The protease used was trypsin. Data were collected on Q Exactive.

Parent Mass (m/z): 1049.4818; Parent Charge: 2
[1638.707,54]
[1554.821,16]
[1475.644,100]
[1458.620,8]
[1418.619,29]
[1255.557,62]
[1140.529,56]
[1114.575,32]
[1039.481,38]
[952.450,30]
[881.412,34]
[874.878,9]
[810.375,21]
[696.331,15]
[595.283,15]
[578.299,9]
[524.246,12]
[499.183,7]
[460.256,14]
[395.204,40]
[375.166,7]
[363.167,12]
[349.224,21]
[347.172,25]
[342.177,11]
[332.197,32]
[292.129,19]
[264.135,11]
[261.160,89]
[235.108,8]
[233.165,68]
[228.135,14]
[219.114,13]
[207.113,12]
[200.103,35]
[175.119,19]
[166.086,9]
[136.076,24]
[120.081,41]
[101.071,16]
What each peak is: {"175.119": "y1", "395.204": "y3", "524.246": "y4", "595.283": "y5", "696.331": "y6", "810.375": "y7", "881.412": "y8", "952.450": "y9", "1039.481": "y10", "1140.529": "y11", "1255.557": "y12", "1418.619": "y13", "1475.644": "y14", "1638.707": "y15", "261.160": "b2", "332.197": "b3", "460.256": "b4", "1458.620": "y14-17", "874.878": "y16-18^2", "233.165": "a2", "200.103": "int AQ", "219.114": "int FA", "264.135": "int QY-28", "292.129": "int QY", "347.172": "int FAQ", "363.167": "int AQY", "499.183": "int YGYD", "101.071": "immonium Q", "120.081": "immonium F", "136.076": "immonium Y"}
Peptide: LFAQYGYDTSAANTAEGYR
Estimated confidence: confident
Calculated monoisotopic mass: 2096.9439 Da
Precursor mass error: +2.4 ppm
Explained intensity: 87%
Cleavages seen: 16 of 18
Observed mass: 2096.949 Da
Stretches of unproven order: L1-F2, G17-Y18